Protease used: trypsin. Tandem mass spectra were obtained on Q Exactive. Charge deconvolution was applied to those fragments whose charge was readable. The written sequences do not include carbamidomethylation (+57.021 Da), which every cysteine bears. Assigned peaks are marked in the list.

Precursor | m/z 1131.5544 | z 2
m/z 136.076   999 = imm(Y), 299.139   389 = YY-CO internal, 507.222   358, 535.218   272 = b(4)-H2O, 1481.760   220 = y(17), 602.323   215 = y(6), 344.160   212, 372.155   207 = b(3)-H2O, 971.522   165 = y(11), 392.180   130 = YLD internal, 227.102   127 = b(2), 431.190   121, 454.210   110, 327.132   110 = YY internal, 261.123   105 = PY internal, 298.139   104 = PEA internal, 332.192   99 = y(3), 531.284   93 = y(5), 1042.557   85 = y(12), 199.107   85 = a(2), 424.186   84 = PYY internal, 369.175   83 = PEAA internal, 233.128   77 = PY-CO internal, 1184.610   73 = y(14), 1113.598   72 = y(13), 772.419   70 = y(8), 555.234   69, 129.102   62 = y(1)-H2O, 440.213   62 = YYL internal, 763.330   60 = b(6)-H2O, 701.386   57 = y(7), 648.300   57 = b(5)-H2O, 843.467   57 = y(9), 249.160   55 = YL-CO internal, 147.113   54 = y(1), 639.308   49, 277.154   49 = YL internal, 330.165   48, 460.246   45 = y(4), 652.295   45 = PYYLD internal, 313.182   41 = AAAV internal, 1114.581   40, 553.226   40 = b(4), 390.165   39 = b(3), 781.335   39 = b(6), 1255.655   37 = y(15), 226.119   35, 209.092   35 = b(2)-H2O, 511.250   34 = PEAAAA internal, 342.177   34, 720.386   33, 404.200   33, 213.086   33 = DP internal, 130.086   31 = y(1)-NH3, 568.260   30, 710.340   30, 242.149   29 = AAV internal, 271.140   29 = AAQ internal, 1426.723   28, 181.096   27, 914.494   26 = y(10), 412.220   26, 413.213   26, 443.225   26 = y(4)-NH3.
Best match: EPYYLDPEAAAAGAAAVAAQGQK
Reliability: confident, 99%
Competing matches: none found
Mods: none | Molecular formula: C100H152N26O34 | Precursor mass error: -1.0 ppm | Cleavages seen: 18 of 22 | Observed mass: 2261.094 Da | Residues the ladder does not order: E1-P2, L5-D6, P7-E8, G21-Q22